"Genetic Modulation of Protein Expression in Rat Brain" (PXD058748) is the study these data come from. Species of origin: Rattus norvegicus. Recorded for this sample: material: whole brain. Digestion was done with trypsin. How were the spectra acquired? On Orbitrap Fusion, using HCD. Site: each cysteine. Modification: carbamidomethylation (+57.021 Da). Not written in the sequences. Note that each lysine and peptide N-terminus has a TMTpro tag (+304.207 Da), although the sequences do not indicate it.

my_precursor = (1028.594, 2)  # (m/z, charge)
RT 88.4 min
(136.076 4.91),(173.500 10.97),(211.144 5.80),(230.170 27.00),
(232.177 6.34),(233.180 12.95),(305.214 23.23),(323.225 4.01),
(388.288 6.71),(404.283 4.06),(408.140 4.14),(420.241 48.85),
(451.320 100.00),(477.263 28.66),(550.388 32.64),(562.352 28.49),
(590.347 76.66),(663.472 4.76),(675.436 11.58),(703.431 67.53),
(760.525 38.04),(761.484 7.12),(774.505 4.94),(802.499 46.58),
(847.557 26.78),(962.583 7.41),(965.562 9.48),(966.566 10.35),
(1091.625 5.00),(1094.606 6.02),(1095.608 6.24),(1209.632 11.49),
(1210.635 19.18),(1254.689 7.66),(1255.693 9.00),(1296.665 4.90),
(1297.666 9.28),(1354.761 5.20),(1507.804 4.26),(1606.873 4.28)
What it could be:
#1 DGLIVYEDSPLVK (0.99)
Theoretical neutral mass: 2055.1749 Da
Backbone bonds with an ion: 12 of 12
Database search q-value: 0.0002
Order not fixed by the main ion series: none
Peak identities: {"Y immonium": 136.076, "int PL": 211.144, "tag ion": 305.214, "int YED": 408.140, "b1": 420.241, "y1": 451.320, "b2": 477.263, "y2": 550.388, "a3": 562.352, "b3": 590.347, "y3": 663.472, "a4": 675.436, "b4": 703.431, "y4": 760.525, "a5": 774.505, "b5": 802.499, "y5": 847.557, "y6": 962.583, "b6": 965.562, "b6+i": 966.566, "y7": 1091.625, "b7": 1094.606, "b7+i": 1095.608, "b8": 1209.632, "y8": 1254.689, "y8+i": 1255.693, "b9": 1296.665}